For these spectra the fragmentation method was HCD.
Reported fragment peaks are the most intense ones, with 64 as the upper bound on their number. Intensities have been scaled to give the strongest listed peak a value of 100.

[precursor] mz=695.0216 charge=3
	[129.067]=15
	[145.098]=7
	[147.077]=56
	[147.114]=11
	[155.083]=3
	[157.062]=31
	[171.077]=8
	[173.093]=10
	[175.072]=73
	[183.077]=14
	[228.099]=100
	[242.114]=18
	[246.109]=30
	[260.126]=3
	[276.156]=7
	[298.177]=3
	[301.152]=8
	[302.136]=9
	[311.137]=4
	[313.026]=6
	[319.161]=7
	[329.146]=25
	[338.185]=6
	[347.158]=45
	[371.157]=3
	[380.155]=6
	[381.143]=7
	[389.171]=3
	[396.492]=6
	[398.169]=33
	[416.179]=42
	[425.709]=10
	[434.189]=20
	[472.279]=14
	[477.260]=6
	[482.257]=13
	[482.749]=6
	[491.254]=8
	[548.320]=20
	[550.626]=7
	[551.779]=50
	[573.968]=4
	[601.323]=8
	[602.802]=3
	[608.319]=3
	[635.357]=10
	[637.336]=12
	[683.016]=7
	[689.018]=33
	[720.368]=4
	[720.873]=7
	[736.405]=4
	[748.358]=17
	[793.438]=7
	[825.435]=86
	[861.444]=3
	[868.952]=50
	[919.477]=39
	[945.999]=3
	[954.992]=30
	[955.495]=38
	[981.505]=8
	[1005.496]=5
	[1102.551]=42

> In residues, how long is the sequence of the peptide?
Number of residues: 20.

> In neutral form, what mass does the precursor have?
The expression (m/z − 1.00728) × 3 evaluates to 2082.043 Da.

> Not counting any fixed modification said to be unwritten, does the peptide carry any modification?
Yes, the following: oxidation on M15.

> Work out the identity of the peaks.
y1 +K 147.114, y2 +E 276.156, y4 +PV 472.279, y5 +E 601.323, y6 +M[+15.9949] 748.358, y7 +L 861.444, y9 +GS 1005.496, y10 +P 1102.551, y10^2 551.779, y11^2 +L 608.319, y13^2 +SH 720.368, y15^2 +PI 825.435, y16^2 +S 868.952, y17^2 +T 919.477, y18^2 +A 954.992, b2 +SS 175.072, b3 +A 246.109, b4 +T 347.158, b5 +S 434.189, b10 981.505, b10^2 491.254, y15-CH4SO^2 793.438, b2-H2O 157.062, b3-H2O 228.099, b4-H2O 329.146, b5-H2O 416.179, b9-H2O^2 425.709, b13-H2O^2 602.802, a2 147.077, a4 319.161, precursor-H2O^3 689.018, AT-CO internal 145.098, PG internal 155.083, AT internal 173.093, PGS internal 242.114, SAT internal 260.126, SPI internal 298.177, ISH internal 338.185, PISHL internal 548.320, y18^2 isotope 955.495

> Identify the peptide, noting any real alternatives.
SSATSPISHLPGSLM[+15.9949]EPVEK
Reliability: almost certain

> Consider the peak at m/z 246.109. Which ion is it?
m/z 246.109 represents b3, namely the first 3 residues (SSA), charge 1+.

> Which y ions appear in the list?
y1, y2, y4, y5, y6, y7, y9, y10, y11, y13, y15, y16, y17 and y18.

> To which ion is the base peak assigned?
The ion at m/z 228.099 is b3-H2O, corresponding to the first 3 residues (SSA), charge 1+ after loss of water.